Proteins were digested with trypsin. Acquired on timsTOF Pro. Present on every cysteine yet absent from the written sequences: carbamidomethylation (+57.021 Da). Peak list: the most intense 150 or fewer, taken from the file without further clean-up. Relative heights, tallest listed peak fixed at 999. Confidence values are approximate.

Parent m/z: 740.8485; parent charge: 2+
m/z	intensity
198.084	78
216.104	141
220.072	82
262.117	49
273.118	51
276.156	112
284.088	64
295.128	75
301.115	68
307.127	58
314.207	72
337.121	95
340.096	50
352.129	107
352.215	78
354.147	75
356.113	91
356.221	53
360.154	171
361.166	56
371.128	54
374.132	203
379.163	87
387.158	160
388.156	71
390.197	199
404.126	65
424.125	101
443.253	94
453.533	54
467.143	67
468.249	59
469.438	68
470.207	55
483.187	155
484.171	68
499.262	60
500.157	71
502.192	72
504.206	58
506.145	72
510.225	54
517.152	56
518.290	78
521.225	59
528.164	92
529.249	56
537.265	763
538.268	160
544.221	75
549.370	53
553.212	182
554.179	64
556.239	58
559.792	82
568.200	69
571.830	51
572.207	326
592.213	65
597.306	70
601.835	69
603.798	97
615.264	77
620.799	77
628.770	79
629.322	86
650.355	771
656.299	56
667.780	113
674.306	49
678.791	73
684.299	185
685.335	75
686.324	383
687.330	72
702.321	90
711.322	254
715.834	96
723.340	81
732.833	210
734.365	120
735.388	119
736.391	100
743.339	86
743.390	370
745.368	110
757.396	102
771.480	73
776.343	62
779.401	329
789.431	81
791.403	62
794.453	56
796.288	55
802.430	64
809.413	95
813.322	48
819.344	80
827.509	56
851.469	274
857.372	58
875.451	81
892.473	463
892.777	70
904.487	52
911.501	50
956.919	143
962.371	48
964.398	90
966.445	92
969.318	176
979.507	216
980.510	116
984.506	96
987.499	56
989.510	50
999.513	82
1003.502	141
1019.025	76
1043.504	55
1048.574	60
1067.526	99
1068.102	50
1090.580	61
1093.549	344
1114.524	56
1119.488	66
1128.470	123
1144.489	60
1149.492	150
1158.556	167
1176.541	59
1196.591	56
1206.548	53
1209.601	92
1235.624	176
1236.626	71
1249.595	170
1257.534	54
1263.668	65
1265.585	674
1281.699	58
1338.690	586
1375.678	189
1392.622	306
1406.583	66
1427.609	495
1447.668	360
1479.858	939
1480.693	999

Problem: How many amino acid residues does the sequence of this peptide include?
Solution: 13 residues.

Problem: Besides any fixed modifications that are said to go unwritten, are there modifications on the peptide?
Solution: No modifications to list.

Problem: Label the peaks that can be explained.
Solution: 276.156 y_2 +EK; 390.197 y_3 +N; 537.265 y_4 +F; 650.355 y_5 +I; 779.401 y_6 +E; 892.473 y_7 +L; 979.507 y_8 +S; 1093.549 y_9 +N; 1265.585 y_11 +GD; 273.118 b_3 +SQG; 502.192 b_5 +DN; 875.451 y_7-NH3; 198.084 b_2-H2O; 484.171 b_5-H2O; 684.299 b_7-H2O; 813.322 b_8-H2O; 1480.693 prec; 301.115 internal QGD; 374.132 internal GDNS; 538.268 y_4 iso1; 980.510 y_8 iso1

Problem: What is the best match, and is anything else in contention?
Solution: {"SQGDNSLEIFNEK": "near certain"}

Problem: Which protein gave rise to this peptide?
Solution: Candidate alpha-glycosyltransferase Glycosyltransferase family 4 (Fjoh_0341, A5FN36), residues 315 to 327.

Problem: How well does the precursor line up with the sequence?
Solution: m/z (calc) = 740.8494; error = -1.2 ppm.